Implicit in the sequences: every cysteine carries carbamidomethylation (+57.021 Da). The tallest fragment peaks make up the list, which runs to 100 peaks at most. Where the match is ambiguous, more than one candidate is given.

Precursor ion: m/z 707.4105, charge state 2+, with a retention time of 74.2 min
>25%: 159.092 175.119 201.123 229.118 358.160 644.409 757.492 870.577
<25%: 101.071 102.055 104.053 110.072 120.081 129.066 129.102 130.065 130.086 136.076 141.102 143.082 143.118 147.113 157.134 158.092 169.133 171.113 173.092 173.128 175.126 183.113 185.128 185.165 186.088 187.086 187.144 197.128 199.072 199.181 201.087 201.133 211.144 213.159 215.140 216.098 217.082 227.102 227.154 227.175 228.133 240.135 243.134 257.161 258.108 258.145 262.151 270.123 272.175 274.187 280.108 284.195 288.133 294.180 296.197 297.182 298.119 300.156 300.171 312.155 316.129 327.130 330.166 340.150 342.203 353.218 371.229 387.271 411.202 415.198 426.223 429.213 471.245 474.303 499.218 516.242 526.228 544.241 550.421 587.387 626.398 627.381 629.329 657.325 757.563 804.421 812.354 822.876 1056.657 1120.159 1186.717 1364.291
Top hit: DLEWLIGLSLVR (confidence 0.99)
Modifications: none
Elemental formula: C66H108N16O18
Monoisotopic mass: 1412.8028 Da
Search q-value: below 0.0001
From protein: HTH-type transcriptional regulator LuxT (luxT, B6ERN7)
Position in protein: 139-150
Organism: Aliivibrio salmonicida
Stretches of unproven order: D1-L2
Peak assignments:
a2: 201.123
y6: 644.409
y7: 757.492
b2: 229.118
b3: 358.160
y8: 870.577
immonium W: 159.092
y1: 175.119
y4: 474.303
y9: 1056.657
b4: 544.241
internal EW: 316.129
immonium E: 102.055
internal EW-H2O: 298.119
internal WL: 300.171
internal WL-CO: 272.175
y3: 387.271
internal EW-CO: 288.133
b5: 657.325
y2-NH3: 257.161
internal LI-CO: 199.181
internal LEW: 429.213
y5: 587.387
internal LE: 243.134
internal GLS: 258.145
b4-H2O: 526.228
y2: 274.187
a3: 330.166
internal LV: 213.159
internal IG: 171.113
internal LE-CO: 215.140
internal LI: 227.175
internal IGLS: 371.229
internal LEW-H2O: 411.202
internal IG-CO: 143.118
a5: 629.329
a4: 516.242
internal LIG: 284.195
internal LV-CO: 185.165
y1-NH3: 158.092
b3-H2O: 340.150
internal GLS-H2O: 240.135
y6-H2O: 626.398
y6-NH3: 627.381

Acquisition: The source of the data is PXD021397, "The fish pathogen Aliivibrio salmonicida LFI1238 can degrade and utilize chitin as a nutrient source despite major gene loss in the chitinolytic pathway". Sample species: Aliivibrio salmonicida LFI1238. The sample: strain: LFI1238; medium: minimal medium with 1% beta-chitin as sole carbon source; time: mid-exponential phase. Protein cleavage by trypsin. Instrument: Q Exactive; fragmentation: HCD.